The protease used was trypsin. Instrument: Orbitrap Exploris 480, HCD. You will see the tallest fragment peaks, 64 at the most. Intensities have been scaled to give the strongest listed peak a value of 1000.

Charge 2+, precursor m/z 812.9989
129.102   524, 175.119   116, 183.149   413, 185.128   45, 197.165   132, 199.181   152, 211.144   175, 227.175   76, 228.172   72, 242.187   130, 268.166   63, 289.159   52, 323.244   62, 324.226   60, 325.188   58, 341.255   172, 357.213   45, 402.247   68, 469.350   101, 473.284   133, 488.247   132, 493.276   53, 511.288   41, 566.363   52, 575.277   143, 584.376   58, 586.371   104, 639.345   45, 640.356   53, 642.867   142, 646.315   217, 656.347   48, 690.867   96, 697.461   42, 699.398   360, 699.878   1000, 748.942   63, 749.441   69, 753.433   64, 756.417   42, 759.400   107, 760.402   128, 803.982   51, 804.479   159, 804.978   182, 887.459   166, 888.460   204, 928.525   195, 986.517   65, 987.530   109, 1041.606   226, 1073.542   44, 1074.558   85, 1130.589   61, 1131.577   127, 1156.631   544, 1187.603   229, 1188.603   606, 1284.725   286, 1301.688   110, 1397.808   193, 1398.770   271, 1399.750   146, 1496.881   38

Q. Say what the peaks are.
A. 175.119: y1+ +R, 289.159: y2+ +N, 402.247: y3+ +L, 473.284: y4+ +A, 586.371: y5+ +L, 928.525: y8+ +DNL, 1041.606: y9+ +L, 1156.631: y10+ +D, 1284.725: y11+ +K, 642.867: y11++, 1397.808: y12+ +I, 1496.881: y13+ +V, 748.942: y13++, 228.172: b2+ +KV, 341.255: b3+ +I, 469.350: b4+ +K, 584.376: b5+ +D, 697.461: b6+ +L, 211.144: b2-NH3+, 323.244: b3-H2O+, 324.226: b3-NH3+, 566.363: b5-H2O+, 803.982: prec-H2O++, 804.479: prec-NH3++, 357.213: internal IKD, 749.441: y13++ isotope, 804.978: prec-NH3++ isotope

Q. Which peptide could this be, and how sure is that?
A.
  KVIKDLDNLLALNR - 90%
Likely interfering peptide: LLPIGGSVQIASPSER/2 at m/z 812.45, with 227.175: b2+, 488.247: y4+, 575.277: y5+, 646.315: y6+, 759.400: y7+, 887.459: y8+, 1187.603: y12+